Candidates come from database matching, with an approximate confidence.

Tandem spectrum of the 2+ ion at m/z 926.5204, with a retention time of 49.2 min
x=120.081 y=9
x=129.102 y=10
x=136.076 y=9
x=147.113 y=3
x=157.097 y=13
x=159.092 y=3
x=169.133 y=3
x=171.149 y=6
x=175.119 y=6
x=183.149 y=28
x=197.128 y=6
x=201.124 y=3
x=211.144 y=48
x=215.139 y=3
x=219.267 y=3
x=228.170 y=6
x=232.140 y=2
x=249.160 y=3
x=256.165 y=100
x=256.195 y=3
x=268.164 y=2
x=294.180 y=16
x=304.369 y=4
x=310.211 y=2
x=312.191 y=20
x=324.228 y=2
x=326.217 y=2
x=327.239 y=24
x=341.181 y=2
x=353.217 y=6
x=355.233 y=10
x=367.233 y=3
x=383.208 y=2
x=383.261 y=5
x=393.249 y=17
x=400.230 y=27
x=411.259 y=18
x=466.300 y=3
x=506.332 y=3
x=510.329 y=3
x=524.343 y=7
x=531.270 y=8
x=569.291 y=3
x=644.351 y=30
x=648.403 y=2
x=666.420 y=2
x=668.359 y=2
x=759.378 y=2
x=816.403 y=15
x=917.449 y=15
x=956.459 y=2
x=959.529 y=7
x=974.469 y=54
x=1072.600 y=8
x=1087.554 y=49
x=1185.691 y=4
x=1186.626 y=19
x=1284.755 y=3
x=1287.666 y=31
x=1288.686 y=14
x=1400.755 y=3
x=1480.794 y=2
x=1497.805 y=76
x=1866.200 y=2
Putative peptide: VGVVPITVLGTGDIMPAGR
Probability correct: 0.99
Modified residues: none
Elemental formula: C82H142N22O24S
Error: -1.4 ppm
Intensity explained: 84%
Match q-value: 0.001
From protein: 1-acyl-sn-glycerol-3-phosphate acyltransferase (PCOR1329_LOCUS26553, A0ABN9S507)
Order taken from the database: V1-G2, P16-A17
Peak annotations: {"a2": 129.10, "b2": 157.10, "int. VP-CO": 169.13, "y1": 175.12, "int. PI-CO": 183.15, "int. VP": 197.13, "int. TV": 201.12, "int. PI": 211.14, "int. IT": 215.14, "a3": 228.17, "y2": 232.14, "b3": 256.17, "int. PIT-H2O": 294.18, "int. VPI": 310.21, "int. PIT": 312.19, "a4": 327.24, "int. GVVP": 353.22, "b4": 355.23, "y4": 400.23, "int. VPIT": 411.26, "int. PITVL": 524.34, "y5": 531.27, "y6": 644.35, "b7-H2O": 648.40, "b7": 666.42, "y7": 759.38, "y8": 816.40, "y9": 917.45, "y10-H2O": 956.46, "y10": 974.47, "y11": 1087.55, "y12": 1186.63, "y13": 1287.67, "y14": 1400.76, "y15": 1497.81}

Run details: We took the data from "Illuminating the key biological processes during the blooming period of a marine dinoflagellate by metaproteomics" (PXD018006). Sample source (organism): Prorocentrum donghaiense. The sample: material: cells (field phytoplankton); setting: coastal sea, dinoflagellate bloom area; extract: tryptic peptides, high-pH reversed-phase fraction. For digestion, trypsin was used. The instrument was Q Exactive HF, and the fragmentation method was HCD.